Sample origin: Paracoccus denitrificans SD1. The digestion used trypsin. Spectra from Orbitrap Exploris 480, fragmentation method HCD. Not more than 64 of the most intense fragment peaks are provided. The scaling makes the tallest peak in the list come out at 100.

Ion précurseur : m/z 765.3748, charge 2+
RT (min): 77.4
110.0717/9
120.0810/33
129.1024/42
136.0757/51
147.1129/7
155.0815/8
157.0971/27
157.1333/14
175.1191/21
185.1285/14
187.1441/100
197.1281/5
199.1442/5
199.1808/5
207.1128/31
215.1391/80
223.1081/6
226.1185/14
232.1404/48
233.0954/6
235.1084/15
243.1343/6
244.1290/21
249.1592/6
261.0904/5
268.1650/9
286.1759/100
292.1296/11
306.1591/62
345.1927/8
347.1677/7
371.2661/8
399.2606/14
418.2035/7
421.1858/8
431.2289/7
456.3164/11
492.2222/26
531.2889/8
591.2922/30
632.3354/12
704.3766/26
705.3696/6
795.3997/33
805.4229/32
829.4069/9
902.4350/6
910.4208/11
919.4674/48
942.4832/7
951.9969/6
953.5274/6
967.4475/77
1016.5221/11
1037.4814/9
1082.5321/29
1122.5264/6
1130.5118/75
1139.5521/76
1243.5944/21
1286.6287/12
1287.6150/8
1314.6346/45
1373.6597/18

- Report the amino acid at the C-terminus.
  R, arginine.

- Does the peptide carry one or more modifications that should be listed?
  No modifications to list.

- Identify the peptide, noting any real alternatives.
  1. GVSFGYNTLVADMR 0.99

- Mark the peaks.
  175.12 y1 | 306.16 y2 | 421.19 y3 | 492.22 y4 | 591.29 y5 | 704.38 y6 | 805.42 y7 | 919.47 y8 | 1082.53 y9 | 1139.55 y10 | 1286.63 y11 | 1373.66 y12 | 157.10 b2 | 244.13 b3 | 902.44 y8-NH3 | 1122.53 y10-NH3 | 226.12 b3-H2O | 129.10 a2 | 292.13 int SFG | 120.08 immonium F | 136.08 immonium Y
Likely co-fragmented peptide: TIALYGDYTLADGR, 2+, precursor 764.89. Ions: 215.14 b2 | 232.14 y2 | 286.18 b3 | 347.17 y3 | 399.26 b4 | 418.20 y4 | 531.29 y5 | 632.34 y6 | 795.40 y7 | 910.42 y8 | 967.45 y9 | 1130.51 y10 | 1243.59 y11 | 1314.63 y12